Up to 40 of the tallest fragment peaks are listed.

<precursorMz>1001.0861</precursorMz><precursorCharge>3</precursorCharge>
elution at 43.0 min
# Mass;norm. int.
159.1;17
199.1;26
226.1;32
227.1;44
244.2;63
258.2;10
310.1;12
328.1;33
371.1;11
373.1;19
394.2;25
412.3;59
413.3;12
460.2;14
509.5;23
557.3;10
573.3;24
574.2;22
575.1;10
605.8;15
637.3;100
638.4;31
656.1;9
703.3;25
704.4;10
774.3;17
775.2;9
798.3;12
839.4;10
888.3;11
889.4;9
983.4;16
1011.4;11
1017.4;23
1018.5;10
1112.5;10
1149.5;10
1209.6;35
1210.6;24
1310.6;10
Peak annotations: 159.1 a2 | 226.1 y2-H2O | 227.1 y2-NH3 | 244.2 y2 | 394.2 y4-H2O | 412.3 y4 | 413.3 y4+i | 637.3 y6 | 638.4 y6+i | 656.1 y13²⁺ | 839.4 y8 | 1011.4 y10 | 1112.5 y11 | 1209.6 y12 | 1210.6 y12+i | 1310.6 y13
Top candidate: SVPC[+57.0215]DSNEANEMMPETPTGDSDPQPAPK
Reliability: 0.90
PTMs: carbamidomethylation on C4
Formula: C121H189N33O50S3
Error: -1.9 ppm
Cleavages seen: 8 of 27
Species: Homo sapiens
Observed mass: 3000.236 Da
Residues whose order the peaks leave open: S1-E15, G19-D20, S21-D22, P23-Q24, P25-A26, P27-K28

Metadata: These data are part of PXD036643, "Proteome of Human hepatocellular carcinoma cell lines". The sample under study is from Homo sapiens. The sample was digested using trypsin. These are HCD spectra acquired on Q Exactive HF. Fragments were measured at unit resolution, so match them within 0.5 m/z.